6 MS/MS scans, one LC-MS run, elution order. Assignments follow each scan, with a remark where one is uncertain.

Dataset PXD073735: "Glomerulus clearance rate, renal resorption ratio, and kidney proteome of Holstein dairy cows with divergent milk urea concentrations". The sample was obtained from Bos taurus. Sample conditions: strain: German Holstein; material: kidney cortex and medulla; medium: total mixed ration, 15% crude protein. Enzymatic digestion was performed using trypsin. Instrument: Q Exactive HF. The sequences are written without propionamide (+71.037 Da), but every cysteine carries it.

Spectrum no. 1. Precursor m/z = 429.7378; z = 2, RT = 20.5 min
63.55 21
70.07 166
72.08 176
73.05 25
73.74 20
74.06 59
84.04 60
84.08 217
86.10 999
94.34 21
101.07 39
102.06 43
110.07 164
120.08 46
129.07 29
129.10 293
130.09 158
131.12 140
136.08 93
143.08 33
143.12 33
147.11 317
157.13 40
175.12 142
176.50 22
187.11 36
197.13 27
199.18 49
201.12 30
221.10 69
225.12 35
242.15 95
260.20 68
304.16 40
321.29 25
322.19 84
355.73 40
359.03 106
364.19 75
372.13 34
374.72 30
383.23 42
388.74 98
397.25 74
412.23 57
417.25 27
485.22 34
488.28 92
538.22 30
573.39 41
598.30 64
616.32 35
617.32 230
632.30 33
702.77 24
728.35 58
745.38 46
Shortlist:
1. LQEALER	highly likely
Bond coverage: 6 of 6 | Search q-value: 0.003
Identified fragments:
86.10,immonium L/I
617.32,y5
175.12,y1
242.15,b2
488.28,y4
364.19,y6-H2O++
84.04,immonium E-H2O
728.35,y6-NH3
745.38,y6
102.06,immonium E
304.16,y2
101.07,immonium Q
225.12,b2-NH3
417.25,y3

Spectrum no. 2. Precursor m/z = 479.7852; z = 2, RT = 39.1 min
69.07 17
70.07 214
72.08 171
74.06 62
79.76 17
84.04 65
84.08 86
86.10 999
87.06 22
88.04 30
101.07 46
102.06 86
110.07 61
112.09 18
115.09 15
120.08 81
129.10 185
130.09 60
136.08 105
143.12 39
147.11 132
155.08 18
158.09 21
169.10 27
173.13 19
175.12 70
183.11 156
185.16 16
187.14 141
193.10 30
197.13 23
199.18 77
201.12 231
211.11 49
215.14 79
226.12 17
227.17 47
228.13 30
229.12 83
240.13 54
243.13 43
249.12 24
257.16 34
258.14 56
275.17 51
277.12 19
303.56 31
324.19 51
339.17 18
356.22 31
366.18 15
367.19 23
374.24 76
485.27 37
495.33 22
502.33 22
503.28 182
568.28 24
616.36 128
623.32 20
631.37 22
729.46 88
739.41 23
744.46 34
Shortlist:
1. EVLLEVQK picked at isotope +1	highly likely
Bond coverage: 6 of 7
Identified fragments:
86.10,immonium L/I
201.12,a2
129.10,y1-H2O
503.28,y4
72.08,immonium V
147.11,y1
616.36,y5
729.46,y6
84.08,immonium K-NH3
102.06,a1
229.12,b2
215.14,int(LE-CO)
199.18,int(LL-CO)
374.24,y3
84.04,immonium E-H2O
130.09,y1-NH3
258.14,y2-NH3
275.17,y2
324.19,b3-H2O
211.11,b2-H2O
227.17,int(LL)
101.07,immonium Q
243.13,int(LE)
485.27,y4-H2O
257.16,y2-H2O
356.22,y6-H2O++
228.13,int(VQ)

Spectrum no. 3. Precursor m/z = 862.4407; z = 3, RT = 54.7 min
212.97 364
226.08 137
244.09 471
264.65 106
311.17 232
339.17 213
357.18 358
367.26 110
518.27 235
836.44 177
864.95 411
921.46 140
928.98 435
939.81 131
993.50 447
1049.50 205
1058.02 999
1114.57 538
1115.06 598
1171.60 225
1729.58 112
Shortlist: no reliable match

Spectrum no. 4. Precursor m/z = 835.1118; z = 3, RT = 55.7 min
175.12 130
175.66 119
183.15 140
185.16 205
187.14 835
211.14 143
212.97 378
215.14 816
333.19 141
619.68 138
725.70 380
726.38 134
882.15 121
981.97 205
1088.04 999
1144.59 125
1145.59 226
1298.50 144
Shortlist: not identified

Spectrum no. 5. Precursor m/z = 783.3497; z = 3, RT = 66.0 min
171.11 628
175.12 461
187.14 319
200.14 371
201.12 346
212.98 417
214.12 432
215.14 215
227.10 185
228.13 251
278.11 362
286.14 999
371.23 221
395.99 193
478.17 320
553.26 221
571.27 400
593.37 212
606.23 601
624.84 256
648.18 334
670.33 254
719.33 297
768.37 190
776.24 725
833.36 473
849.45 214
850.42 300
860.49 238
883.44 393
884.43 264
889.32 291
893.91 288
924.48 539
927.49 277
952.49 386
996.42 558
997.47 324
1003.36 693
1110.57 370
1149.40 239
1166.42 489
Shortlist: no confident match

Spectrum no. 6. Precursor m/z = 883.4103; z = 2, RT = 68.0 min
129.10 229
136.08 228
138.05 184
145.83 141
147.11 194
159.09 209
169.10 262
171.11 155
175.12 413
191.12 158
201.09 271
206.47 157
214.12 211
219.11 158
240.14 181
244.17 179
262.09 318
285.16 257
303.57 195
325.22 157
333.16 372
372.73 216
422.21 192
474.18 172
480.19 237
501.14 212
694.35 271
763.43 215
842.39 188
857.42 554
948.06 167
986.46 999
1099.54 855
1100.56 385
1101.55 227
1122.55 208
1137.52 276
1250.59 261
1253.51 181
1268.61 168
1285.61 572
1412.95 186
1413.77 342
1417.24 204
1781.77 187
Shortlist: unknown